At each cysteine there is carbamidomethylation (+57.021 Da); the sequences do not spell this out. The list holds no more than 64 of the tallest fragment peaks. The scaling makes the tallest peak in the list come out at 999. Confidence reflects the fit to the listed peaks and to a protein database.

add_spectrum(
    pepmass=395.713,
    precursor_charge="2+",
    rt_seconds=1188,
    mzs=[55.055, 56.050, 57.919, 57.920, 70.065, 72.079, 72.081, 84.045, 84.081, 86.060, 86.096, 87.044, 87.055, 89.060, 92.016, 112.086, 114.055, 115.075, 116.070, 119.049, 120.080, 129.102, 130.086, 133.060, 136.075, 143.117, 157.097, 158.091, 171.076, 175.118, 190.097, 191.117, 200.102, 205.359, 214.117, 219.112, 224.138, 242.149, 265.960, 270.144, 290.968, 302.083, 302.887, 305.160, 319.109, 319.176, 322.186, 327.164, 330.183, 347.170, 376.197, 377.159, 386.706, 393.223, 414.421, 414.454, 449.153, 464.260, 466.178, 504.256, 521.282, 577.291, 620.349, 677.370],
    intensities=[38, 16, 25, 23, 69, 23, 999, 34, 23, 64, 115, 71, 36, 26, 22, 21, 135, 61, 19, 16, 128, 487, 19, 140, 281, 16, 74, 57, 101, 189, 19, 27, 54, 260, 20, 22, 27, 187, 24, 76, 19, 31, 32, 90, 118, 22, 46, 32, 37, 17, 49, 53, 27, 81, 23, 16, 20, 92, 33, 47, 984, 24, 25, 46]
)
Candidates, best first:
* [+42.0106]-AGVGAAFR (confidence 99%)
Modified residues: acetylation on the N-terminus | Share of listed intensity explained: 70% | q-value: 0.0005 | Protein: Transmembrane protein 256 (Tmem256, Q5F285) | Taxon: Mus musculus | Precursor neutral mass: 789.411 Da | Residues the ladder does not order: none
Peaks accounted for: y1 = 175.118; y2 = 322.186; y3 = 393.223; y4 = 464.260; y5 = 521.282; y6 = 620.349; y7 = 677.370; b1 = 114.055; b2 = 171.076; b3 = 270.144; b4 = 327.164; y1-17 = 158.091; y2-17 = 305.160; y3-17 = 376.197; y5-17 = 504.256; a1 = 86.060; a3 = 242.149; precursor-18^2+ = 386.706; int GV-28 = 129.102; int GV = 157.097; int AF-28 = 191.117; int GAA = 200.102; int GVG = 214.117; int AF = 219.112; int GAAF = 347.170; V immonium = 72.081; R-17 immonium = 112.086; F immonium = 120.080

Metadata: The biological source of the sample is Mus musculus. Protease used: trypsin. Which instrument and fragmentation? Q Exactive and HCD.